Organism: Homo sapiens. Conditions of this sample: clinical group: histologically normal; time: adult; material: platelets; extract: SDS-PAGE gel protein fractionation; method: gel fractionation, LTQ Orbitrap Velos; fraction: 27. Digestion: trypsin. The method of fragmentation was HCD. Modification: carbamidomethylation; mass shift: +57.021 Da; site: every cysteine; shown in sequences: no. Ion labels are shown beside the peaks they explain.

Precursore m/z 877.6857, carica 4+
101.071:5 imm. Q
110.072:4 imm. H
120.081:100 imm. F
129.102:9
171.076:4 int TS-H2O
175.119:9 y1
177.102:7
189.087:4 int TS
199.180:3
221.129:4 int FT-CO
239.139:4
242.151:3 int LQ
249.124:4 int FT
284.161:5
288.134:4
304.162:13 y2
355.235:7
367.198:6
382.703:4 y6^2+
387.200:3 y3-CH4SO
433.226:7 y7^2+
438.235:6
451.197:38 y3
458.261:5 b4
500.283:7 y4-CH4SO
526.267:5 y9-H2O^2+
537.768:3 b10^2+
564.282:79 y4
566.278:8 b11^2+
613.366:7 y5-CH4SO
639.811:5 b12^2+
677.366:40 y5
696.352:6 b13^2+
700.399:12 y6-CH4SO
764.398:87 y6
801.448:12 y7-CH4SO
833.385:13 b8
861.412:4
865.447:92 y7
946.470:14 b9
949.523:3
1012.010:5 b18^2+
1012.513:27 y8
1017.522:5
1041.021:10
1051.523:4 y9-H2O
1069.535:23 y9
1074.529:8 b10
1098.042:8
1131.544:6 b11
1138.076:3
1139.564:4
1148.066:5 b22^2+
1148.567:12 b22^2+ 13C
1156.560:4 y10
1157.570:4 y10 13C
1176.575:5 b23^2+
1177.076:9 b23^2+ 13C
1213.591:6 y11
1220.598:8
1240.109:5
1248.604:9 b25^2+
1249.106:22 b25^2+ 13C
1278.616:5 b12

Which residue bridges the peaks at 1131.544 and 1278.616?
The spacing of 147.072 matches phenylalanine (F), whose residue mass is 147.068.

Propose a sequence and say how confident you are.
KLTDACSGLQGFLIFHSFGGGTGSGFTSLLM[Oxidation]ER, probability 0.99